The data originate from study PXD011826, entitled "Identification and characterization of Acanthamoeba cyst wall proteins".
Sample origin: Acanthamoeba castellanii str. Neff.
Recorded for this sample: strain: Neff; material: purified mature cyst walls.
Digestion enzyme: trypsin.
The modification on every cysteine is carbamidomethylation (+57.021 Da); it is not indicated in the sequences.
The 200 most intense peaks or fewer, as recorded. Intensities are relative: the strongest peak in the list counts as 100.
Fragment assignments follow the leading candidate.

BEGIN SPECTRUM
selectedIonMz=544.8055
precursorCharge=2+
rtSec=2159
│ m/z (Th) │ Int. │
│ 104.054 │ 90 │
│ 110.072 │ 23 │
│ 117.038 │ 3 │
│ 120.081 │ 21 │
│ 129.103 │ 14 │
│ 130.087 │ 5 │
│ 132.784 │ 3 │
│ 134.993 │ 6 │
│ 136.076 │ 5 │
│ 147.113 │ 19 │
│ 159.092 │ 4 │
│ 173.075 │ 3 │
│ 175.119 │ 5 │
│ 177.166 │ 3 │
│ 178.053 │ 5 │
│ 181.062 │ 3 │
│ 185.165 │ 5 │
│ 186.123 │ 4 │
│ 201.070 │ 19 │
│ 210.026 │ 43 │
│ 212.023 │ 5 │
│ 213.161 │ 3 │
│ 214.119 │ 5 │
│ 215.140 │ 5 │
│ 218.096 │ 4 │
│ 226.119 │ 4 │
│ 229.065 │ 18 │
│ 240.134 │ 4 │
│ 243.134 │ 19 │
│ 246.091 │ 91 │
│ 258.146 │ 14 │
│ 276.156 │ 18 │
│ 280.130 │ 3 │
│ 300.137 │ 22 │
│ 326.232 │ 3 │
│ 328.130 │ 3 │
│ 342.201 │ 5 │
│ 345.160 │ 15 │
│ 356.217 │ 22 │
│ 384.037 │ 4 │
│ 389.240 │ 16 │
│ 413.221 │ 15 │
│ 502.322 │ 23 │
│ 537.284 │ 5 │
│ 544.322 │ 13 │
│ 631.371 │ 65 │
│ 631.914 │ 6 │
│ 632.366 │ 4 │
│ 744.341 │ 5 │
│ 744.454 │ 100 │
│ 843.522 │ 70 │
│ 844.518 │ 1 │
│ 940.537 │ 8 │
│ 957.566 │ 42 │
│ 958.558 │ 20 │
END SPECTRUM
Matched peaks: 147.113 = y1 +K; 276.156 = y2 +E; 389.240 = y3 +L; 502.322 = y4 +L; 631.371 = y5 +E; 744.454 = y6 +L; 843.522 = y7 +V; 957.566 = y8 +N; 246.091 = b2 +MN; 345.160 = b3 +V; 129.103 = y1-H2O; 130.087 = y1-NH3; 258.146 = y2-H2O; 940.537 = y8-NH3; 229.065 = b2-NH3; 328.130 = b3-NH3; 218.096 = a2; 185.165 = int(VL-CO); 186.123 = int(NV-CO); 213.161 = int(VL); 214.119 = int(NV); 215.140 = int(LE-CO); 243.134 = int(LE); 342.201 = int(VLE); 356.217 = int(LEL); 104.054 = immonium M; 844.518 = y7 isotope
Leading candidate: MNVLELLEK
Assignment confidence: secure
PTMs: none
Formula: C48H85N11O15S
Monoisotopic mass: 1087.5947 Da
Intensity explained: 72%
Bonds covered: 8 of 8
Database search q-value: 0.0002
Neutral mass: 1087.596 Da